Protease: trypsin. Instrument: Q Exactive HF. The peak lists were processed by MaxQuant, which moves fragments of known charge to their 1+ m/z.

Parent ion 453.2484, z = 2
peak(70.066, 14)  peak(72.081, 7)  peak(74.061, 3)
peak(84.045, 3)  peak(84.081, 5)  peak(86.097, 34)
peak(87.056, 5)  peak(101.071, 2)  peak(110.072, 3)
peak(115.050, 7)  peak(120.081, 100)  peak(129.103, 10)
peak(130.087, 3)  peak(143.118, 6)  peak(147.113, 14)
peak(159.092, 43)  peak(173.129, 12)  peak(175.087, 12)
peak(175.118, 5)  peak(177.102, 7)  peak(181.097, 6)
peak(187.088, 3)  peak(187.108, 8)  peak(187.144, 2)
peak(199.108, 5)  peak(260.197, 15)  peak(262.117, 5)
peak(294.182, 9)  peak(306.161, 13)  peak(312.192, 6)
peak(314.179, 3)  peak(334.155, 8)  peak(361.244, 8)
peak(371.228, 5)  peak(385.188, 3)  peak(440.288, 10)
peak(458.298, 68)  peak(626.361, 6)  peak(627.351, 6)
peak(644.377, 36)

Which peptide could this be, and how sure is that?
GGFWPTLK
Reliability: confident, 99%
Alternative assignments: n/a

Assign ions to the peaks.
m/z 147.113: y1
m/z 260.197: y2
m/z 361.244: y3
m/z 458.298: y4
m/z 644.377: y5
m/z 115.050: b2
m/z 262.117: b3
m/z 129.103: y1-H2O
m/z 130.087: y1-NH3
m/z 440.288: y4-H2O
m/z 626.361: y5-H2O
m/z 627.351: y5-NH3
m/z 314.179: y5-NH3^2+
m/z 87.056: a2
m/z 181.097: internal PT-H2O
m/z 199.108: internal PT
m/z 294.182: internal PTL-H2O
m/z 306.161: internal FW-CO
m/z 312.192: internal PTL
m/z 334.155: internal FW
m/z 385.188: internal WPT
m/z 70.066: Imm-P
m/z 74.061: Imm-T
m/z 84.081: Imm-K-NH3
m/z 86.097: Imm-L/I
m/z 120.081: Imm-F
m/z 159.092: Imm-W